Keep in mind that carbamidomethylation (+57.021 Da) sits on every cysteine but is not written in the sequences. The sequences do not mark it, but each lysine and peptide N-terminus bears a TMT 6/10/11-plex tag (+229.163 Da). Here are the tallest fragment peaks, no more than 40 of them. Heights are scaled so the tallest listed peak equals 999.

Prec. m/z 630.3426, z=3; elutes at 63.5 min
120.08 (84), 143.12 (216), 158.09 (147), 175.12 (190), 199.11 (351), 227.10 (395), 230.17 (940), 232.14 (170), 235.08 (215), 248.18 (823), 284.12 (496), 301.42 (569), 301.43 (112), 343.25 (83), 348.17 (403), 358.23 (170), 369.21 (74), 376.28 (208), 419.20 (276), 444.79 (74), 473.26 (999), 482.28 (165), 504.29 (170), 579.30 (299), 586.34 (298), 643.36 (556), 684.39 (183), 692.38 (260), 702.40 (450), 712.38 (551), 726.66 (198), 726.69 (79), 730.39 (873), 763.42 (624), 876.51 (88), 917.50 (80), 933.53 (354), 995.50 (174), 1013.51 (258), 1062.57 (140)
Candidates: {"QDLGSPEGIALD[Dehydrated]HLGR": "fairly confident"}
Modified residues: dehydration on D12
Elemental formula: C79[13C]4H134N23[15N]O26
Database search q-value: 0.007
Ion assignments:
| m/z | ion |
|---|---|
| 158.09 | y1-NH3 |
| 175.12 | y1 |
| 199.11 | internal PE-CO |
| 227.10 | internal PE |
| 230.17 | cleaved tag |
| 232.14 | y2 |
| 235.08 | internal D[Dehydrated]H |
| 284.12 | internal PEG |
| 348.17 | internal LD[Dehydrated]H |
| 358.23 | b1 |
| 419.20 | internal ALD[Dehydrated]H |
| 473.26 | b2 |
| 482.28 | y4 |
| 579.30 | y5 |
| 586.34 | b3 |
| 643.36 | b4 |
| 692.38 | y6 |
| 702.40 | a5 |
| 712.38 | b5-H2O |
| 730.39 | b5 |
| 763.42 | y7 |
| 876.51 | y8 |
| 933.53 | y9 |
| 995.50 | b8-H2O |
| 1013.51 | b8 |
| 1062.57 | y10 |

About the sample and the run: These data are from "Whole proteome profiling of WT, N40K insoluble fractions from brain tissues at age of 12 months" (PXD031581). Species sampled: Mus musculus. The sample: run type: fraction series; material: hippocampus; time: 12 months of age; extract: RIPA-insoluble fraction (8 M urea, 2% SDS); tmt mix: wild type and N40K transgenic; fraction: 33. Digested with trypsin. Setup: Q Exactive HF, HCD.